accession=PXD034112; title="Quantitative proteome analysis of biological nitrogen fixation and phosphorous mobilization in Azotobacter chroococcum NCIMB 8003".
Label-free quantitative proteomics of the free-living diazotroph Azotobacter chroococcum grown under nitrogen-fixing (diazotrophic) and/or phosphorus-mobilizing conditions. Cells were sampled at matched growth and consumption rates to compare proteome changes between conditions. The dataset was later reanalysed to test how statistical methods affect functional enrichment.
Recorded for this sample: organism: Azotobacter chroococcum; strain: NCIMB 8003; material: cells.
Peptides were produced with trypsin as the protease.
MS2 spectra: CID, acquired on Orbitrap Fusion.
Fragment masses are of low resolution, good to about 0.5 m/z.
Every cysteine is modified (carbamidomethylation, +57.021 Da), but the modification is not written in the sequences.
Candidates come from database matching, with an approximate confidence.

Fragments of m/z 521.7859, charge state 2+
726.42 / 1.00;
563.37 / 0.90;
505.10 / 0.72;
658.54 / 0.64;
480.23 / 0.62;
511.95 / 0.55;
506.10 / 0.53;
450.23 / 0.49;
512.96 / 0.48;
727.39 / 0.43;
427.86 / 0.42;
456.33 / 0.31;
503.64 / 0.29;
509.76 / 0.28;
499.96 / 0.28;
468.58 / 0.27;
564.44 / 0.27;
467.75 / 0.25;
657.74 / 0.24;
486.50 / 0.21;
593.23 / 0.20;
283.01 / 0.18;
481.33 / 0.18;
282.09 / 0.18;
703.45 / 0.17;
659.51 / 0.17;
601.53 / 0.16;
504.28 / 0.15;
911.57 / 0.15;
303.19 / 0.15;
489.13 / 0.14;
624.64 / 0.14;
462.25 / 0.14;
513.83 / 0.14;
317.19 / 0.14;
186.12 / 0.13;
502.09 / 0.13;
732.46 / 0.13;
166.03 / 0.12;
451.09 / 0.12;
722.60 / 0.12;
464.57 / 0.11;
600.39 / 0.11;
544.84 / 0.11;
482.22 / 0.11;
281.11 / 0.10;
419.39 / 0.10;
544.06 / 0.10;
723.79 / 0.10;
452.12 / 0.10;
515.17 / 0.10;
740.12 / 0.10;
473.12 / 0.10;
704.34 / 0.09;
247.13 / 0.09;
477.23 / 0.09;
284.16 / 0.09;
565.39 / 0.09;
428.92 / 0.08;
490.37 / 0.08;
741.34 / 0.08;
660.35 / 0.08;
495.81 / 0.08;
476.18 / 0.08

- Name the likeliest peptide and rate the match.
  MGKYIFGAR
Probability: 0.99

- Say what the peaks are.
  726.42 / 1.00 [y6];
563.37 / 0.90 [y5];
505.10 / 0.72 [n/a];
658.54 / 0.64 [n/a];
480.23 / 0.62 [b4];
511.95 / 0.55 [n/a];
506.10 / 0.53 [n/a];
450.23 / 0.49 [y4];
512.96 / 0.48 [n/a];
727.39 / 0.43 [y6 isotope];
427.86 / 0.42 [y7++];
456.33 / 0.31 [y8++];
503.64 / 0.29 [n/a];
509.76 / 0.28 [n/a];
499.96 / 0.28 [n/a];
468.58 / 0.27 [n/a];
564.44 / 0.27 [y5 isotope];
467.75 / 0.25 [n/a];
657.74 / 0.24 [n/a];
486.50 / 0.21 [n/a];
593.23 / 0.20 [b5];
283.01 / 0.18 [n/a];
481.33 / 0.18 [b4 isotope];
282.09 / 0.18 [n/a];
703.45 / 0.17 [n/a];
659.51 / 0.17 [n/a];
601.53 / 0.16 [n/a];
504.28 / 0.15 [n/a];
911.57 / 0.15 [y8];
303.19 / 0.15 [y3];
489.13 / 0.14 [n/a];
624.64 / 0.14 [n/a];
462.25 / 0.14 [b4-H2O];
513.83 / 0.14 [n/a];
317.19 / 0.14 [b3];
186.12 / 0.13 [n/a];
502.09 / 0.13 [n/a];
732.46 / 0.13 [n/a];
166.03 / 0.12 [n/a];
451.09 / 0.12 [y4 isotope];
722.60 / 0.12 [n/a];
464.57 / 0.11 [n/a];
600.39 / 0.11 [n/a];
544.84 / 0.11 [n/a];
482.22 / 0.11 [n/a];
281.11 / 0.10 [n/a];
419.39 / 0.10 [n/a];
544.06 / 0.10 [n/a];
723.79 / 0.10 [n/a];
452.12 / 0.10 [n/a];
515.17 / 0.10 [n/a];
740.12 / 0.10 [n/a];
473.12 / 0.10 [n/a];
704.34 / 0.09 [n/a];
247.13 / 0.09 [n/a];
477.23 / 0.09 [n/a];
284.16 / 0.09 [n/a];
565.39 / 0.09 [n/a];
428.92 / 0.08 [n/a];
490.37 / 0.08 [n/a];
741.34 / 0.08 [n/a];
660.35 / 0.08 [n/a];
495.81 / 0.08 [n/a];
476.18 / 0.08 [n/a]

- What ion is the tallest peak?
  m/z: 726.42 | Ion: y6 | Description: the last 6 residues (YIFGAR), charge 1+

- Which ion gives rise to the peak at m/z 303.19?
  The ion y3 gives the peak at m/z 303.19; it corresponds to the last 3 residues (GAR), charge 1+.

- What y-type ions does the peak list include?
  y3, y4, y5, y6, y7 and y8.

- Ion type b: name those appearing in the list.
  b3, b4 and b5.